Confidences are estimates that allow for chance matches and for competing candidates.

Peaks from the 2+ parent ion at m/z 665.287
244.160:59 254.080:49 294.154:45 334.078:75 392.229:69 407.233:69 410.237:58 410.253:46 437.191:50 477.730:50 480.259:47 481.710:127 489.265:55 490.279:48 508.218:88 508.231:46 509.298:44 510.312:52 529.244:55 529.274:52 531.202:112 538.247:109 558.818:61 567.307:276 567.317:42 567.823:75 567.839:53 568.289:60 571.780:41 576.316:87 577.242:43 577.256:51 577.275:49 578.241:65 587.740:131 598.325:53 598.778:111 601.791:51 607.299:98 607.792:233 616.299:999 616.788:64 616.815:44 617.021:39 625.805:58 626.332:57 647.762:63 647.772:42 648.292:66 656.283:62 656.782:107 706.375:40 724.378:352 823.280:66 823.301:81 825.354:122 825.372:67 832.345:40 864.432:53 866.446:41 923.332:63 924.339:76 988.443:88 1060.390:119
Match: GVLHTFS(+79.97)PS(+79.97)PK - very likely, 90%; else GVLHT(+79.97)FSPS(+79.97)PK - long shot, 10%
The peaks do not settle the modification site.
Modified residues: phosphorylation on S7 and phosphorylation on S9; Chemical formula: C54H86N14O21P2; Monoisotopic mass: 1328.5567 Da; Cleavages seen: 3 of 10; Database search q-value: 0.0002; Protein: Transcriptional repressor p66-alpha (GATAD2A, Q86YP4); Species: Homo sapiens; Neutral mass: 1328.559 Da
Peak labels, assuming the first:
- b4, 407.23
- y4-H3PO4, 410.24
- y8-H3PO4 2+, 481.71
- b5-H2O, 490.28
- y4, 508.22
- y9-H3PO4 2+, 538.25
- y5-H3PO4, 577.24
- y9-H2O 2+, 578.24
- parent-H3PO4 2+, 616.30
- parent-H2O 2+, 656.28
- parent-NH3 2+, 656.78
- b7-H3PO4, 724.38
- y7-H3PO4, 825.35
- y7, 923.33
- b9-H3PO4, 988.44
- y8, 1060.39

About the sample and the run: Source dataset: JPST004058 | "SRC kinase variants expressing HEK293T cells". Sample from Homo sapiens. Protein digestion was performed with trypsin.